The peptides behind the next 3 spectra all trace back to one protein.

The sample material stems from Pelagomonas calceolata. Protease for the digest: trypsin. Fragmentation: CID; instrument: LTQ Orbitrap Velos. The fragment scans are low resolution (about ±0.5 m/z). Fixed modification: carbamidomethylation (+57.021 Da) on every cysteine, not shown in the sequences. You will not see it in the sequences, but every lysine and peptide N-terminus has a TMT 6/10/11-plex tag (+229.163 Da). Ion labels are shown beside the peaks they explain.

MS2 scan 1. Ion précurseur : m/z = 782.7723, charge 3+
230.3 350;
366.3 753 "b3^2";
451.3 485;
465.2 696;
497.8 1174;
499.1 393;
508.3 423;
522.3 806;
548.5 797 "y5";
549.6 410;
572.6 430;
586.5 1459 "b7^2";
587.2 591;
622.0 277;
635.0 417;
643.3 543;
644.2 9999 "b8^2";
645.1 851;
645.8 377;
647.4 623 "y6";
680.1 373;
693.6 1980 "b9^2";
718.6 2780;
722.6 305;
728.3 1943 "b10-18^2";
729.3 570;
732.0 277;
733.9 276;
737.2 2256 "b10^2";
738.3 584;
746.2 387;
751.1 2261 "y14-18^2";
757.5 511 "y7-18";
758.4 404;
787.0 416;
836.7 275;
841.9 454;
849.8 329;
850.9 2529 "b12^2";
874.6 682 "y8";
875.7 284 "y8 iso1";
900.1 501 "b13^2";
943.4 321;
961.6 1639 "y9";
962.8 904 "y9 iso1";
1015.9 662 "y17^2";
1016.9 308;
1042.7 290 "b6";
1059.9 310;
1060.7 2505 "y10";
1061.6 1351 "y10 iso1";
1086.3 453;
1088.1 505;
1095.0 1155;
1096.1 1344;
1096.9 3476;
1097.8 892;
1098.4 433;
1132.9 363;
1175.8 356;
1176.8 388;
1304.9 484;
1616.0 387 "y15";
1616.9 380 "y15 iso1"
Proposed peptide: SGKPTLEDVSVQVSQASR (99%)

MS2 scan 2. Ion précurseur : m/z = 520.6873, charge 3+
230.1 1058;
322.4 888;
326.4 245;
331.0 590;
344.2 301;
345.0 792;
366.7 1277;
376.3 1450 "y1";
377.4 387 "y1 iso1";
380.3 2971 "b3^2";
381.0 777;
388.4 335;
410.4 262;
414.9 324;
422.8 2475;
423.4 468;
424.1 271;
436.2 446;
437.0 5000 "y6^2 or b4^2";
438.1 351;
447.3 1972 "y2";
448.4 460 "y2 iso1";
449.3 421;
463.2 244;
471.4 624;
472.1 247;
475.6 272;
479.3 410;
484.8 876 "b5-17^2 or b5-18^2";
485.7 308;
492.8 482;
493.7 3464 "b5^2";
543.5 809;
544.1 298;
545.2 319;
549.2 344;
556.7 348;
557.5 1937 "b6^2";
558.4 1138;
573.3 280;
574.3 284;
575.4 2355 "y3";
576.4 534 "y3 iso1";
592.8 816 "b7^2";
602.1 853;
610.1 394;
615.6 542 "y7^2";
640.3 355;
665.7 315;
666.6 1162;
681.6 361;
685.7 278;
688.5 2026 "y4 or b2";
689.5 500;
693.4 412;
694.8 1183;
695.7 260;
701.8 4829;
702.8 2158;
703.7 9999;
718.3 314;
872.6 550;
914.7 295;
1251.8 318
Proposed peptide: TKAILQAK (99%)

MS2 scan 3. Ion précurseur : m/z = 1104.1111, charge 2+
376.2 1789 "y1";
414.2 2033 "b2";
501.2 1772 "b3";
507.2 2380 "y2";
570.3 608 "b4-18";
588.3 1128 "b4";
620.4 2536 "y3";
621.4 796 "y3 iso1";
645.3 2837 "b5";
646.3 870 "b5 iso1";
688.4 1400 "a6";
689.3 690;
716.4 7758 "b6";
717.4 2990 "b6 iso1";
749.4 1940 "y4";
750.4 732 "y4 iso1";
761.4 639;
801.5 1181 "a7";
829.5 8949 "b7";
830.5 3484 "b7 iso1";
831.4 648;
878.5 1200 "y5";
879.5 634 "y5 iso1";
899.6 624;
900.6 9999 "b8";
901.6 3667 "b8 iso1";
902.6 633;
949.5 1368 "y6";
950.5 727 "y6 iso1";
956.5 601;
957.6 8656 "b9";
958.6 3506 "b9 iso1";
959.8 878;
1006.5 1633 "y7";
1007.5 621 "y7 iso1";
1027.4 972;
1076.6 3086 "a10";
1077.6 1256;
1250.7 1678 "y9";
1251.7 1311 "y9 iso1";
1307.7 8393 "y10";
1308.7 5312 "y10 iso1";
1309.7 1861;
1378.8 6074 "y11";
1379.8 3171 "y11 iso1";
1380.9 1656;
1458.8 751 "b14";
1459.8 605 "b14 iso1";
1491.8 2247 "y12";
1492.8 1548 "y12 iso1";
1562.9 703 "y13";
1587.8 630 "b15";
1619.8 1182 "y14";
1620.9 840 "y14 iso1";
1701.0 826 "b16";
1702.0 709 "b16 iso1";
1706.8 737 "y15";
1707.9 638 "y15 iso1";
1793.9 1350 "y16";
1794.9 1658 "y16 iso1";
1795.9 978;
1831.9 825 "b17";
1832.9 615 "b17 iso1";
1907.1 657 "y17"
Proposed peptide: AISSGALAGFPGAEELMK (99%)

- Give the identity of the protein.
  ABC transporter domain-containing protein (PECAL_6P13960, A0A8J2X444).

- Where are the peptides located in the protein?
  AISSGALAGFPGAEELMK (157-174), TKAILQAK (354-361), SGKPTLEDVSVQVSQASR (383-400).

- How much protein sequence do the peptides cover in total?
  44 of 840 residues (5%).